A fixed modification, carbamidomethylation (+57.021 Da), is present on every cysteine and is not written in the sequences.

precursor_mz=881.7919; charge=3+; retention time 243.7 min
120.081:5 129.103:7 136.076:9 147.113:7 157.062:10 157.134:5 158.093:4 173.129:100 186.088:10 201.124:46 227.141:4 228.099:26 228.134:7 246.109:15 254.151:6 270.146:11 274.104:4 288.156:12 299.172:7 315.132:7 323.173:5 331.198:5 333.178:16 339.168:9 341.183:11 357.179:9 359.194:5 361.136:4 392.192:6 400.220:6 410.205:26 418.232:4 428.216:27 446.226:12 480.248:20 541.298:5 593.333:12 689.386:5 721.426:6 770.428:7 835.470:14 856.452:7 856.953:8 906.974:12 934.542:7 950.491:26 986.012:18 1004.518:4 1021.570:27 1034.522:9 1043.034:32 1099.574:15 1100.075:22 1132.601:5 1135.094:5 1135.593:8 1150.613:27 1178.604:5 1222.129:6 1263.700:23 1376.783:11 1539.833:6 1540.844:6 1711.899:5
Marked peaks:
m/z 147.113: y1
m/z 333.178: y3
m/z 480.248: y4
m/z 593.333: y5
m/z 721.426: y6
m/z 835.470: y7
m/z 934.542: y8
m/z 1021.570: y9
m/z 1150.613: y10
m/z 1263.700: y11
m/z 1376.783: y12
m/z 770.428: y13(2+)
m/z 1711.899: y15
m/z 856.452: y15(2+)
m/z 906.974: y16(2+)
m/z 950.491: y17(2+)
m/z 986.012: y18(2+)
m/z 1043.034: y19(2+)
m/z 1099.574: y20(2+)
m/z 1135.094: y21(2+)
m/z 1178.604: y22(2+)
m/z 1222.129: y23(2+)
m/z 201.124: b2
m/z 288.156: b3
m/z 446.226: b5
m/z 129.103: y1-H2O
m/z 1132.601: y10-H2O
m/z 1034.522: y19-NH3(2+)
m/z 270.146: b3-H2O
m/z 357.179: b4-H2O
m/z 428.216: b5-H2O
m/z 541.298: b6-H2O
m/z 173.129: a2
m/z 418.232: a5
m/z 158.093: internal NA-CO
m/z 186.088: internal NA
m/z 228.099: internal SSA-H2O
m/z 228.134: internal IN
m/z 246.109: internal SSA
m/z 274.104: internal TGN(+0.98)
m/z 299.172: internal AIN
m/z 359.194: internal LSSA
m/z 361.136: internal STGN(+0.98)
m/z 120.081: imm(F)
m/z 136.076: imm(Y)
m/z 856.953: y15(2+) M+1
m/z 1100.075: y20(2+) M+1
m/z 1135.593: y21(2+) M+1
Candidates:
- SLSSAINASTGN(+0.98)YLLESVNKLFGEK, firm, 99%
Mods: deamidation on N12 | Theoretical neutral mass: 2642.3439 Da | Explained intensity: 85% | Backbone bonds with an ion: 21 of 24 | Source protein: Plasminogen activator inhibitor 2 (SERPINB2, P05120) | Protein positions: 109-133 | Taxon: Homo sapiens | Precursor neutral mass: 2642.354 Da | Residues the ladder does not order: S1-L2, G11-N12, G23-E24

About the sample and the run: Species sampled: Homo sapiens. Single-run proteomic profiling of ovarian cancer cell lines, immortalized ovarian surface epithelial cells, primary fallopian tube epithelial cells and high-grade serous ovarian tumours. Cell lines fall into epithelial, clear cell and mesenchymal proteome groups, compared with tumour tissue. Sample details: material: cell line; strain: OVCA433. The protein sample was treated with trypsin for digestion. Note that fragmentation was by HCD.